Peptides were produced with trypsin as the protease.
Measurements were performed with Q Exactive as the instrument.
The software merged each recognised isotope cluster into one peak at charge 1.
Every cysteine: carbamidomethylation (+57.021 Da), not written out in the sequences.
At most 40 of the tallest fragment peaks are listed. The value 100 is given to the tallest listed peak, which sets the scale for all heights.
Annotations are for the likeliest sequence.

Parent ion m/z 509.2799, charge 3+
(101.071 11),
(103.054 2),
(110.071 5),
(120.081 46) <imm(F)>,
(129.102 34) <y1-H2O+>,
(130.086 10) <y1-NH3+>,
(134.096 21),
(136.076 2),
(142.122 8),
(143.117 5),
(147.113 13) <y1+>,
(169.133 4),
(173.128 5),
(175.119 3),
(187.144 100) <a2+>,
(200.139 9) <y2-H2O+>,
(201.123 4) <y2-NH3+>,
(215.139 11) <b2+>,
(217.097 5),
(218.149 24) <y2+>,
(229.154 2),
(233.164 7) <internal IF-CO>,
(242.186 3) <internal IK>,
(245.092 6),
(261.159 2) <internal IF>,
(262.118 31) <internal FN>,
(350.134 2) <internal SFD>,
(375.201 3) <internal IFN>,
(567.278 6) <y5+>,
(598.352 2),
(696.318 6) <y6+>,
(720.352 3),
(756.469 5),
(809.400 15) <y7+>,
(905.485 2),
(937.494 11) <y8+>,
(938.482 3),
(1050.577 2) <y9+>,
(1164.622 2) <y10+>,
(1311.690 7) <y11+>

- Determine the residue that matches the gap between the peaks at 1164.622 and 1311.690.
  The spacing of 147.068 matches phenylalanine (F), whose residue mass is 147.068.

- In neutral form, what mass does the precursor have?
  The neutral mass is 1524.818 Da, from (m/z − 1.00728) × 3.

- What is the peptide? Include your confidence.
  TIFNIKLESFDAK
P(correct): 0.99

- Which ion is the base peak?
  What appears at m/z 187.144 is a2+, namely the first 2 residues (TI), charge 1+, minus CO.